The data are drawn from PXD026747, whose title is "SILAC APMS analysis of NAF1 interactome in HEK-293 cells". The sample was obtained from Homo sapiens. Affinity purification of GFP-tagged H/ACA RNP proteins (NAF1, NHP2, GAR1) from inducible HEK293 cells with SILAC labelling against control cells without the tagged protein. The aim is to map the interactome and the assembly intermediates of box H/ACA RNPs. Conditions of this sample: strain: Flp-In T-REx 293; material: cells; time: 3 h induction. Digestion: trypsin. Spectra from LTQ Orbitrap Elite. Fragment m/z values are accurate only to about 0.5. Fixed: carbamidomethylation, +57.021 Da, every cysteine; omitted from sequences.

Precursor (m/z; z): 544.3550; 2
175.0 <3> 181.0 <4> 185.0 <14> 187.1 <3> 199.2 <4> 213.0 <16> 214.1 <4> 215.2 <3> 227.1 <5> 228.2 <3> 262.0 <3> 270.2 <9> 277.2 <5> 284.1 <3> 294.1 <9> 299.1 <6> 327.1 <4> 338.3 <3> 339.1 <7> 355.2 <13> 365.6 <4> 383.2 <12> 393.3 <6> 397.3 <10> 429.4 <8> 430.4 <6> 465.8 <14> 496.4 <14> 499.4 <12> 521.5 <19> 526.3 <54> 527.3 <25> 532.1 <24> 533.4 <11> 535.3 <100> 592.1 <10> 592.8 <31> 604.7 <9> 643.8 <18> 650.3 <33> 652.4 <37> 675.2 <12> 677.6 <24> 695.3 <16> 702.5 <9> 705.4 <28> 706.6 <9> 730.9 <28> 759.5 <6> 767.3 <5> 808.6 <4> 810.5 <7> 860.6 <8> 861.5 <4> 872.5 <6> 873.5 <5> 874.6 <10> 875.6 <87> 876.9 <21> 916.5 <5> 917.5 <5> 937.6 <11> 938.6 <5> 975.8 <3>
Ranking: {"IVGLLAQLEK(+4)": "99%"}
Monoisotopic mass: 1086.6951 Da
Intensity explained: 42%
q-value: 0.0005
Source protein: Cytosolic carboxypeptidase 1 (AGTPBP1, Q9UPW5)
Location: 18-27
Peak labels: {"393.3": "y3", "521.5": "y4", "592.1": "y5", "705.4": "y6", "875.6": "y8", "213.0": "b2", "270.2": "b3", "383.2": "b4", "496.4": "b5", "695.3": "b7", "808.6": "b8", "937.6": "b9", "185.0": "a2", "355.2": "a4", "535.3": "precursor-H2O++", "706.6": "y6 M+1", "938.6": "b9 M+1"}